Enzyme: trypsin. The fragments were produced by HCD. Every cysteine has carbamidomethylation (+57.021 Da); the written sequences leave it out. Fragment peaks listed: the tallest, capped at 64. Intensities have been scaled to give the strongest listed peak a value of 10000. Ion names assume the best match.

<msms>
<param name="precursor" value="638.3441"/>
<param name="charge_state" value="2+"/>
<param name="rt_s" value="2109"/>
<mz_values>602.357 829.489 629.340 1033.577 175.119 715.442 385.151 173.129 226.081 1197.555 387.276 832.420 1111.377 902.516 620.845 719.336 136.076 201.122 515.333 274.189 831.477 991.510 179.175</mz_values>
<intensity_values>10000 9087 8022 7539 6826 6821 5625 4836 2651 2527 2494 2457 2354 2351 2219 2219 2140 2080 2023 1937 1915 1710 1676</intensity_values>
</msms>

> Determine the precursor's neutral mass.
1274.674 Da, calculated as (m/z − 1.00728) × 2.

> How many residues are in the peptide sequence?
11 amino acid residues.

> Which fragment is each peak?
internal LS-CO at 173.129 | y(1) at 175.119 | internal LS at 201.122 | b(2)-NH3 at 226.081 | y(2) at 274.189 | y(3) at 387.276 | y(4) at 515.333 | y(5) at 602.357 | precursor-H2O^2 at 629.340 | y(6) at 715.442 | y(7) at 829.489 | y(9) at 1033.577

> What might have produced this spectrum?
QNGFNLSQIVR - confident, 99%

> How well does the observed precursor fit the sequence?
theoretical_mz=638.3438; error=+0.4 ppm.

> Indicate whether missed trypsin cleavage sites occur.
None were missed.